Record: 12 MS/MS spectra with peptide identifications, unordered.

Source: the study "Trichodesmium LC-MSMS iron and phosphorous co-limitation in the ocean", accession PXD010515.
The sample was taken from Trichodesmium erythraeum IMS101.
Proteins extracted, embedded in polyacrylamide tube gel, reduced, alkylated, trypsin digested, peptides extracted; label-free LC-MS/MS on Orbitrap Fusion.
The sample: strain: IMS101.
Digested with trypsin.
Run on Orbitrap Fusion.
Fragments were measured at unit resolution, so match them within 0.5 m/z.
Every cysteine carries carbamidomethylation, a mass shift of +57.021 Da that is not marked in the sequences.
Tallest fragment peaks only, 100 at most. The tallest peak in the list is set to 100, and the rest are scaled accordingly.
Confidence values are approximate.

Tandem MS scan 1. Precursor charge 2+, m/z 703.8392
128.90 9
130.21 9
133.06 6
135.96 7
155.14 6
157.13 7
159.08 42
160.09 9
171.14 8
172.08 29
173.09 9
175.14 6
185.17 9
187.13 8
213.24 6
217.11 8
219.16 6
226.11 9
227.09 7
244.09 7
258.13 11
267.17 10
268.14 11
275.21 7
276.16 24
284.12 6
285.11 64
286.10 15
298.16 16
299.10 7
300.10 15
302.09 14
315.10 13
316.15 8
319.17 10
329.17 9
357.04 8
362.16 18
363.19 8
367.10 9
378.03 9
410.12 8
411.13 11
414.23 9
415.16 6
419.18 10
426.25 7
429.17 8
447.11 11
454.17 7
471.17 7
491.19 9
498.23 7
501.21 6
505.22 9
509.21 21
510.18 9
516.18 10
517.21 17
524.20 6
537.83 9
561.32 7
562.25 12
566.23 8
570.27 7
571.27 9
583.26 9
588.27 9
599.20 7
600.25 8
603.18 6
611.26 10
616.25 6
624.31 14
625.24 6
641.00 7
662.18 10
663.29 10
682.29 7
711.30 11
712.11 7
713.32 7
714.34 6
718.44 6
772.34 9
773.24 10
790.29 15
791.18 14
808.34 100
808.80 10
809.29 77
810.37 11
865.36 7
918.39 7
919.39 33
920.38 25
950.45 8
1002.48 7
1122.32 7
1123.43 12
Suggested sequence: NGLWQPSDFSQK, probability 0.99
Formula: C63H91N17O20; Mass error: +0.9 ppm; Backbone bonds with an ion: 9 of 11; Source protein: D-alanine--D-alanine ligase (ddl, Q10X06); Location: 50-61
Fragment matches:
275.21 → y2
362.16 → y3
509.21 → y4
624.31 → y5
711.30 → y6
808.34 → y7
172.08 → b2
285.11 → b3
471.17 → b4
599.20 → b5
258.13 → y2-NH3
491.19 → y4-H2O
790.29 → y7-H2O
918.39 → y8-H2O
919.39 → y8-NH3
155.14 → b2-NH3
267.17 → b3-H2O
268.14 → b3-NH3
454.17 → b4-NH3
571.27 → a5
159.08 → W immonium
510.18 → y4 isotope
625.24 → y5 isotope
920.38 → y8-NH3 isotope

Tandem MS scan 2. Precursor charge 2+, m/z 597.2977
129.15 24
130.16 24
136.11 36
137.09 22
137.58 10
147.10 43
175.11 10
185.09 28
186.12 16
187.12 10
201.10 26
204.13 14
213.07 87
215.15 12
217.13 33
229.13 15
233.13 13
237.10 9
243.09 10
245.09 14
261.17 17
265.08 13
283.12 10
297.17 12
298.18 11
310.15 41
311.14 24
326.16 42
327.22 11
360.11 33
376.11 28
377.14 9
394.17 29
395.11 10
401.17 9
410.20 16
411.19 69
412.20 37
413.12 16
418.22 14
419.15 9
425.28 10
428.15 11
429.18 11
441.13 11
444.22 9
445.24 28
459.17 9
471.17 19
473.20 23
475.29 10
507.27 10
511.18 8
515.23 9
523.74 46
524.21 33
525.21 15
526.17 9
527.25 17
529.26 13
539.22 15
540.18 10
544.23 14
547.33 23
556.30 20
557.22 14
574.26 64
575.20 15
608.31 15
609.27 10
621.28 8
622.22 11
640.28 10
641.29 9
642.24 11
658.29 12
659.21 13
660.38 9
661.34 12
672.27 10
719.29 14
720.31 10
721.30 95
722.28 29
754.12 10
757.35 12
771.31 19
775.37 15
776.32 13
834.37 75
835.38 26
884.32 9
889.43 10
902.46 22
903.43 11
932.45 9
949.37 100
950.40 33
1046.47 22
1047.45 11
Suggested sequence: FPDIFYTYK, probability 0.99
Formula: C61H80N10O15; Mass error: +0.3 ppm; Backbone bonds with an ion: 8 of 8; Source protein: Isoleucine--tRNA ligase (ileS, Q10YK7); Location: 910-918
Fragment matches:
147.10 → y1
310.15 → y2
411.19 → y3
574.26 → y4
721.30 → y5
834.37 → y6
949.37 → y7
1046.47 → y8
523.74 → y8++
245.09 → b2
360.11 → b3
473.20 → b4
884.32 → b7
394.17 → y3-NH3
932.45 → y7-NH3
217.13 → a2
136.11 → Y immonium
395.11 → y3-NH3 isotope
575.20 → y4 isotope
722.28 → y5 isotope
835.38 → y6 isotope
950.40 → y7 isotope

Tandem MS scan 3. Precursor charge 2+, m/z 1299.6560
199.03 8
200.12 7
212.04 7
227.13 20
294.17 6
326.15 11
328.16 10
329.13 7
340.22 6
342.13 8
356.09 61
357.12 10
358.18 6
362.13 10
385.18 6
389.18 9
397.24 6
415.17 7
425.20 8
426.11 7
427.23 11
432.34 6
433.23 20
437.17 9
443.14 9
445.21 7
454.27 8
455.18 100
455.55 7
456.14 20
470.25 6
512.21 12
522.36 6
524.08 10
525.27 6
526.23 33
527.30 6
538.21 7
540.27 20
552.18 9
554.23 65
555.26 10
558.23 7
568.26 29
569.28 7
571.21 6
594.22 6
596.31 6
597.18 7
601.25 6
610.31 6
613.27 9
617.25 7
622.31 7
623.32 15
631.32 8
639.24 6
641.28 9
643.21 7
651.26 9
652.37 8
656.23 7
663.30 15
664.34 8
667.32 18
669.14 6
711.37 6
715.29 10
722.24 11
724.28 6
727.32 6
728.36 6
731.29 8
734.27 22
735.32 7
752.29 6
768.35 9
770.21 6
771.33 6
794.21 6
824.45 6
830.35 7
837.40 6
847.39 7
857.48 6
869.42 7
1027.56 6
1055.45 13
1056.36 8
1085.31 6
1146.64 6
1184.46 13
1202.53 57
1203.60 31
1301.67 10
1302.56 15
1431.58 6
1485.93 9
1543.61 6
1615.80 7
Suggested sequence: VPEEVITSEALEVPEELATEASQK, probability 0.99
Formula: C112H184N26O44; Mass error: +0.6 ppm; Backbone bonds with an ion: 13 of 23; Source protein: SSU ribosomal protein S1P (Tery_4663, Q10VU3); Location: 344-367
Fragment matches:
362.13 → y3
433.23 → y4
663.30 → y6
734.27 → y7
847.39 → y8
1202.53 → y11
1301.67 → y12
651.26 → y12++
326.15 → b3
455.18 → b4
554.23 → b5
667.32 → b6
768.35 → b7
1055.45 → b10
415.17 → y4-H2O
830.35 → y8-NH3
1184.46 → y11-H2O
437.17 → b4-H2O
837.40 → b8-H2O
427.23 → a4
526.23 → a5
639.24 → a6
1027.56 → a10
555.26 → b5 isotope
664.34 → y6 isotope
735.32 → y7 isotope
1056.36 → b10 isotope
1203.60 → y11 isotope

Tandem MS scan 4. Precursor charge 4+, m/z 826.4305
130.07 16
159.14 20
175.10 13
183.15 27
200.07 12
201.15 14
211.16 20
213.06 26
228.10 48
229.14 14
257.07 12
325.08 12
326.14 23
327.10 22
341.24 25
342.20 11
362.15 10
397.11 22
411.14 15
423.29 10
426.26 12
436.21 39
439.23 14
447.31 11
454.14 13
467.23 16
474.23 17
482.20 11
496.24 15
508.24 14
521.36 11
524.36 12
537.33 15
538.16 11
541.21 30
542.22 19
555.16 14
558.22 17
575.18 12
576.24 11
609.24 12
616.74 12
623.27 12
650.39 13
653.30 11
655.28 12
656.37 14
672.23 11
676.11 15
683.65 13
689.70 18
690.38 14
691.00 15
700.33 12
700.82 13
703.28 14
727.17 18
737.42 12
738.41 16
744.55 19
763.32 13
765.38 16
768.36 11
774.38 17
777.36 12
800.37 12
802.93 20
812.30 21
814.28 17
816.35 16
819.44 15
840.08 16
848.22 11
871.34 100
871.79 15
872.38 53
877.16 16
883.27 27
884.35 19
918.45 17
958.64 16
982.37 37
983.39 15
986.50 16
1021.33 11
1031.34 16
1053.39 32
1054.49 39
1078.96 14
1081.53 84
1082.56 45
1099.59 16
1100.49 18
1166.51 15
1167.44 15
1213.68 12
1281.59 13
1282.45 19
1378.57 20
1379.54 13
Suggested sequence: LNIPIVSLLDTNCDPTQVDIPIPANDDAIR, probability 0.90
Formula: C143H236N38O49S; Mass error: +2.0 ppm; Backbone bonds with an ion: 11 of 29; Source protein: Small ribosomal subunit protein uS2 (rpsB, Q116Q2); Location: 179-208
Fragment matches:
175.10 → y1
474.23 → y4
703.28 → y6
774.38 → y7
871.34 → y8
436.21 → y8++
1081.53 → y10
541.21 → y10++
819.44 → y15++
228.10 → b2
341.24 → b3
650.39 → b6
737.42 → b7
200.07 → a2
1082.56 → y10 isotope

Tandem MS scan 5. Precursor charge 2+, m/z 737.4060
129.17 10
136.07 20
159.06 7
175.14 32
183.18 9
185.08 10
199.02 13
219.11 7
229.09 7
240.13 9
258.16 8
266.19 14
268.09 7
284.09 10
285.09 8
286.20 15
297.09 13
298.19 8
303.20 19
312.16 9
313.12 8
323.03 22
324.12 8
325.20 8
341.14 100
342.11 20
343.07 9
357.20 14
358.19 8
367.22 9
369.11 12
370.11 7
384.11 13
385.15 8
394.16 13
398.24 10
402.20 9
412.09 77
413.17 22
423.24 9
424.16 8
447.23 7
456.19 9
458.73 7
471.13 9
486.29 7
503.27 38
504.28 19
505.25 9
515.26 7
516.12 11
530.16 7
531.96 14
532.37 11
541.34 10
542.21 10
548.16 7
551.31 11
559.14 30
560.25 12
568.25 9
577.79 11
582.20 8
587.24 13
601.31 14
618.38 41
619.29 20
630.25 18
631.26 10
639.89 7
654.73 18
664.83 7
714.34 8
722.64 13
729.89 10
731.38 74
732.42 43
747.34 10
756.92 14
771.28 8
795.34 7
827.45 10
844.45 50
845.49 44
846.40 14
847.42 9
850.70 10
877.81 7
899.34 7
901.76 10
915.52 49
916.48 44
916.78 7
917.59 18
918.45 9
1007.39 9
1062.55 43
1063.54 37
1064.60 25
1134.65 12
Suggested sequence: [-17.0265]-QATGAFALIDSLKR, probability 0.99
Formula: C66H108N18O20; Mass error: -0.9 ppm; Backbone bonds with an ion: 11 of 13; Source protein: Acetolactate synthase (Tery_2843, Q110Q7); Location: 11-24
Fragment matches:
175.14 → y1
303.20 → y2
503.27 → y4
618.38 → y5
731.38 → y6
844.45 → y7
915.52 → y8
458.73 → y8++
1062.55 → y9
531.96 → y9++
183.18 → b2
284.09 → b3
341.14 → b4
412.09 → b5
559.14 → b6
630.25 → b7
398.24 → y3-H2O
486.29 → y4-NH3
601.31 → y5-NH3
714.34 → y6-NH3
827.45 → y7-NH3
323.03 → b4-H2O
394.16 → b5-H2O
542.21 → b6-NH3
384.11 → a5
413.17 → b5 isotope
560.25 → b6 isotope
619.29 → y5 isotope
631.26 → b7 isotope
732.42 → y6 isotope
1063.54 → y9 isotope

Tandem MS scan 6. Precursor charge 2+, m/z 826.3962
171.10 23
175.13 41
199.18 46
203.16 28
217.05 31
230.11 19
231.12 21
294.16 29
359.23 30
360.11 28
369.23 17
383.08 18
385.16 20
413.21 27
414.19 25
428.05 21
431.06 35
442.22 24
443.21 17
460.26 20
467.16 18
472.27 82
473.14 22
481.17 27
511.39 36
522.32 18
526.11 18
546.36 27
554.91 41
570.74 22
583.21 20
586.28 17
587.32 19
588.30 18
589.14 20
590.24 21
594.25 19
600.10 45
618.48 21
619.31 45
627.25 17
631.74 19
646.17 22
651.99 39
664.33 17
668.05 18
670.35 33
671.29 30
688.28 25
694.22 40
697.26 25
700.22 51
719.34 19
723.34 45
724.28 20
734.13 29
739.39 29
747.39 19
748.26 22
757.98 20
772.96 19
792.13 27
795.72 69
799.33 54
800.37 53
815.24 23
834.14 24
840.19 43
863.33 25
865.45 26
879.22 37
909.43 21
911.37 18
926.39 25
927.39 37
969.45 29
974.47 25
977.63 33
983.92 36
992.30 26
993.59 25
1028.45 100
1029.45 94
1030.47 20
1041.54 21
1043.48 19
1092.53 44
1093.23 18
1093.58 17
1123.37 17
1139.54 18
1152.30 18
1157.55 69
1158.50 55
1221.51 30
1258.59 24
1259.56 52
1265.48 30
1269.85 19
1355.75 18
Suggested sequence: ESLTETQEM[+15.9949]DILAR, probability 0.90
Formula: C67H114N18O28S; Mass error: +0.5 ppm; Backbone bonds with an ion: 8 of 13; Source protein: GatB/Yqey (Tery_0596, Q118N4); Location: 46-59
Fragment matches:
175.13 → y1
359.23 → y3
472.27 → y4
587.32 → y5
863.33 → y7
1092.53 → y9
1221.51 → y10
217.05 → b2
431.06 → b4
974.47 → y8-NH3
199.18 → b2-H2O
413.21 → b4-H2O
473.14 → y4 isotope

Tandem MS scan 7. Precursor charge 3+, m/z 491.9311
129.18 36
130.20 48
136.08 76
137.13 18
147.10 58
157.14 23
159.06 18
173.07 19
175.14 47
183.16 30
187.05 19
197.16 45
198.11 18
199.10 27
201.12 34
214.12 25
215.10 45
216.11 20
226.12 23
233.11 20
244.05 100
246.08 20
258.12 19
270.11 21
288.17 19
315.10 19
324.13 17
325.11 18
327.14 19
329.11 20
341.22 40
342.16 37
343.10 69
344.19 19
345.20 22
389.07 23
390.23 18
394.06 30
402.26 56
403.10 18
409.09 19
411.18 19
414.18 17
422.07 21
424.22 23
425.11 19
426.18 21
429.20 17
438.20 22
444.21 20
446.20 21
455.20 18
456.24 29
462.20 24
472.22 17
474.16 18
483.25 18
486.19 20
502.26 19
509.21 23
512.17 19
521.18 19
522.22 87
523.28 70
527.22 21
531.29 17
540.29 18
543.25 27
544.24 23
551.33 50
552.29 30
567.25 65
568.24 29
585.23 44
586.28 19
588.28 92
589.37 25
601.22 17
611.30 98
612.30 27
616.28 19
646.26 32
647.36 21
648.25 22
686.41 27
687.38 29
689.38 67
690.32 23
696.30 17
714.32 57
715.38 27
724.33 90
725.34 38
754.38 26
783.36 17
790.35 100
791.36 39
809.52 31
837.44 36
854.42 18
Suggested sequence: ELVNEVTTGEGVVK, probability 0.99
Formula: C63H108N16O24; Mass error: -0.5 ppm; Backbone bonds with an ion: 11 of 13; Source protein: Hemolysin-type calcium-binding region (Tery_0419, Q119E3); Location: 324-337
Fragment matches:
147.10 → y1
246.08 → y2
345.20 → y3
402.26 → y4
531.29 → y5
588.28 → y6
689.38 → y7
790.35 → y8
616.28 → y12++
456.24 → b4
585.23 → b5
472.22 → b9++
324.13 → b3-H2O
438.20 → b4-H2O
215.10 → a2
567.25 → y11++ or b5-H2O
403.10 → y4 isotope
586.28 → b5 isotope
589.37 → y6 isotope
690.32 → y7 isotope
791.36 → y8 isotope

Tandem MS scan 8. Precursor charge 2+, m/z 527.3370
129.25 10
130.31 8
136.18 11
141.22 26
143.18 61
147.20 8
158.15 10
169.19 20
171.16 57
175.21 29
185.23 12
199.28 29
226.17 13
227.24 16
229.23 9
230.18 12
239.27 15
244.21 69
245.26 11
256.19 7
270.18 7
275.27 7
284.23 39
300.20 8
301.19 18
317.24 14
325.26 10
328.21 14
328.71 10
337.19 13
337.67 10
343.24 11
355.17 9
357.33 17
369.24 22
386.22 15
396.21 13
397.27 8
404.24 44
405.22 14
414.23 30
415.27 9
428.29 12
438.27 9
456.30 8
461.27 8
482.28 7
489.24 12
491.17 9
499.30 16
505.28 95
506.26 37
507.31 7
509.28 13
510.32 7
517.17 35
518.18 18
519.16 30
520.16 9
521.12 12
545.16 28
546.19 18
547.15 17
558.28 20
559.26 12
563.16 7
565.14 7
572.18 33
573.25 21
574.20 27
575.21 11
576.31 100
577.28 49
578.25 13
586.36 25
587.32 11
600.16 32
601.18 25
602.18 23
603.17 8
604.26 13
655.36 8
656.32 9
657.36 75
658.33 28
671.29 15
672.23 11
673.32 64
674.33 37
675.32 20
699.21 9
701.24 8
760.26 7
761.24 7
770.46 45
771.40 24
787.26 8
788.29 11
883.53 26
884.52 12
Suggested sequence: AVLLASAALPK, probability 0.99
Formula: C49H88N12O13; Mass error: +0.1 ppm; Backbone bonds with an ion: 9 of 10; Source protein: NAD(P) transhydrogenase subunit alpha part 1 (Tery_4705, Q10VQ6); Location: 143-153
Fragment matches:
147.20 → y1
244.21 → y2
357.33 → y3
428.29 → y4
499.30 → y5
586.36 → y6
657.36 → y7
770.46 → y8
883.53 → y9
171.16 → b2
284.23 → b3
397.27 → b4
226.17 → y2-H2O
482.28 → y5-NH3
143.18 → a2
256.19 → a3
369.24 → a4
519.16 → parent-NH3++
587.32 → y6 isotope
658.33 → y7 isotope
771.40 → y8 isotope
884.52 → y9 isotope

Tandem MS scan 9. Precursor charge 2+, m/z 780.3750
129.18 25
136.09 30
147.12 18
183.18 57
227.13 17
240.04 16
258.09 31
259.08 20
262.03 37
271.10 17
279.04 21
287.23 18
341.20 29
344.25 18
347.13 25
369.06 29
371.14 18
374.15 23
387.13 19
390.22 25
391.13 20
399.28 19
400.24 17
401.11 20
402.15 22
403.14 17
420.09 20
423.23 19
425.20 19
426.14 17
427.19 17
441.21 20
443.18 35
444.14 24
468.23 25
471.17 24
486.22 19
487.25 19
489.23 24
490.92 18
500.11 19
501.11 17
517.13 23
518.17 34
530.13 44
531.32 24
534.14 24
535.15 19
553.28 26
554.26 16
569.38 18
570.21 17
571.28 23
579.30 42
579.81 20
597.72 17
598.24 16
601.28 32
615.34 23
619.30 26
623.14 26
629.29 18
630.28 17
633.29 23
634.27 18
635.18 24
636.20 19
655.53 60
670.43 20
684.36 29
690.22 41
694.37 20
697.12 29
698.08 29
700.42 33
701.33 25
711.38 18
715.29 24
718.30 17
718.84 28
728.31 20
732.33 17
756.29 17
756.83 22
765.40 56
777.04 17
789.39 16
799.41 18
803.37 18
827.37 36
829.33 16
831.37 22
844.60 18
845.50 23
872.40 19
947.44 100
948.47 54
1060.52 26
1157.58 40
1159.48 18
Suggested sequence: EKELFVVSGQM[+15.9949]NY, probability 0.99
Formula: C69H106N16O23S; Mass error: +1.1 ppm; Backbone bonds with an ion: 6 of 12; Source protein: Peptidase S1 and S6, chymotrypsin/Hap (Tery_3517, Q10YR7); Location: 392-404
Fragment matches:
443.18 → y3
571.28 → y4
715.29 → y6
1060.52 → y9
258.09 → b2
387.13 → b3
500.11 → b4
845.50 → b7
425.20 → y3-H2O
553.28 → y4-H2O
240.04 → b2-H2O
369.06 → b3-H2O
629.29 → b5-H2O
728.31 → b6-H2O
827.37 → b7-H2O
619.30 → a5
136.09 → Y immonium

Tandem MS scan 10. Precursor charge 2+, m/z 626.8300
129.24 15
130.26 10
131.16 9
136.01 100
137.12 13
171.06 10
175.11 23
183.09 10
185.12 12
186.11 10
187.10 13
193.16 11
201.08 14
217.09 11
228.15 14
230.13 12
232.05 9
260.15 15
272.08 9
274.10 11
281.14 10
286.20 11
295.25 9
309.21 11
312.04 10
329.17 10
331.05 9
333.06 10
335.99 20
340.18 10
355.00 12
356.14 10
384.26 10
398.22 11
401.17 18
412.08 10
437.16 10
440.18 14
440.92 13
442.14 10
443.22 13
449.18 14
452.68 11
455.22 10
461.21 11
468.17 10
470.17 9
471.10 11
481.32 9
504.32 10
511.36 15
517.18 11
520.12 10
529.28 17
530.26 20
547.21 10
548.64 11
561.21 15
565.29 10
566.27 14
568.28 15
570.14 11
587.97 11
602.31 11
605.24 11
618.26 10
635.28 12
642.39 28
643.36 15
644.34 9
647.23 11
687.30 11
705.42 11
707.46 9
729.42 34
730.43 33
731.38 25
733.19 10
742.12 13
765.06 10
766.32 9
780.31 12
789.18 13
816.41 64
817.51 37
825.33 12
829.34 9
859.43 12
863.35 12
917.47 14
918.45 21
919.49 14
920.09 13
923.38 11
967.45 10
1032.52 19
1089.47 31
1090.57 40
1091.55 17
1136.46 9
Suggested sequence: YGDTSSLQILR, probability 0.99
Formula: C54H89N15O19; Mass error: -0.4 ppm; Backbone bonds with an ion: 9 of 10; Source protein: Protein splicing site (Tery_1543, Q115K1); Location: 1242-1252
Fragment matches:
175.11 → y1
401.17 → y3
529.28 → y4
642.39 → y5
729.42 → y6
816.41 → y7
917.47 → y8
1032.52 → y9
1089.47 → y10
335.99 → b3
437.16 → b4
643.36 → y5 isotope
817.51 → y7 isotope

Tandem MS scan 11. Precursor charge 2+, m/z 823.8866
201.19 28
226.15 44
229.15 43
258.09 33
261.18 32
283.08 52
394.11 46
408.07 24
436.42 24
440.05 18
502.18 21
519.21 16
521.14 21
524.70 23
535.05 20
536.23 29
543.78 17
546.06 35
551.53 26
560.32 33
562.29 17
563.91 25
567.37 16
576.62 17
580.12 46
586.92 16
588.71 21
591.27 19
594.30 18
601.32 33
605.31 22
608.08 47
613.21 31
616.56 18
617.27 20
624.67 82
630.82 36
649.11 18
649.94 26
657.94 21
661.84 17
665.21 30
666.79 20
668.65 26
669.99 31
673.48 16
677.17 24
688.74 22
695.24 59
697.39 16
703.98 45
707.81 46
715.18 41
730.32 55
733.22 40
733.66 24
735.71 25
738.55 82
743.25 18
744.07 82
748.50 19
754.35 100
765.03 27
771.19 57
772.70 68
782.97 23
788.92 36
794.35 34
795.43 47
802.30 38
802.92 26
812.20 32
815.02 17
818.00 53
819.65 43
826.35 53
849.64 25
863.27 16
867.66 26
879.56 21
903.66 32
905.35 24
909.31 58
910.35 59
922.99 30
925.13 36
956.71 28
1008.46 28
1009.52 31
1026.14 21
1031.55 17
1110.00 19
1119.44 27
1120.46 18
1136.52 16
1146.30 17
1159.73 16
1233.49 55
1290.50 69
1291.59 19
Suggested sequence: VEQGPQVDEEQFNK, probability 0.99
Formula: C70H107N19O27; Mass error: +0.2 ppm; Backbone bonds with an ion: 11 of 13; Source protein: Aldehyde dehydrogenase (Acceptor) (Tery_2599, Q111M9); Location: 334-347
Fragment matches:
261.18 → y2
408.07 → y3
536.23 → y4
665.21 → y5
794.35 → y6
909.31 → y7
1008.46 → y8
1136.52 → y9
1233.49 → y10
617.27 → y10++
1290.50 → y11
229.15 → b2
519.21 → y4-NH3
1119.44 → y9-NH3
815.02 → parent-H2O++
1120.46 → y9-NH3 isotope
1291.59 → y11 isotope

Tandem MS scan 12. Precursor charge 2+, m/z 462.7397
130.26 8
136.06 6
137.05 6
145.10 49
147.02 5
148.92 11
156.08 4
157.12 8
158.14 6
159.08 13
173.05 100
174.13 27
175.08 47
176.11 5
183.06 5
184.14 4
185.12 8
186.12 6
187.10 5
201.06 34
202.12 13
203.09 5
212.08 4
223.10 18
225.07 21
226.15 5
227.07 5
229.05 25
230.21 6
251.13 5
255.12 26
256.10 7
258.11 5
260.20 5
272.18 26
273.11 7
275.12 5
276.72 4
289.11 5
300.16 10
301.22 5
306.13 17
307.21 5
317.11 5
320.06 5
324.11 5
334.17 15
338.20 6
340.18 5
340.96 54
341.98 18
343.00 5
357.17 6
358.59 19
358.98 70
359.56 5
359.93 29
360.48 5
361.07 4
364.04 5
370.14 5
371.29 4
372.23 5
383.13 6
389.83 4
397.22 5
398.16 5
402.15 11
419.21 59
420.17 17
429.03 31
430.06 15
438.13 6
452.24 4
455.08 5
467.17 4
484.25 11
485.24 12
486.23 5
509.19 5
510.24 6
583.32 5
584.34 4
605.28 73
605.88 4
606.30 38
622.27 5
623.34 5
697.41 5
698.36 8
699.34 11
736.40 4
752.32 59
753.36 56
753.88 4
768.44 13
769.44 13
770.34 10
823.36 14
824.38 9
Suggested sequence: TAFWFPR, probability 0.99
Formula: C47H61N11O9; Mass error: -0.6 ppm; Backbone bonds with an ion: 6 of 6; Source protein: Arsenical-resistance protein (Tery_3275, Q10ZD7); Location: 361-367
Fragment matches:
175.08 → y1
272.18 → y2
419.21 → y3
605.28 → y4
752.32 → y5
823.36 → y6
173.05 → b2
320.06 → b3
157.12 → y1-H2O
255.12 → y2-NH3
402.15 → y3-NH3
145.10 → a2
159.08 → W immonium
420.17 → y3 isotope
824.38 → y6 isotope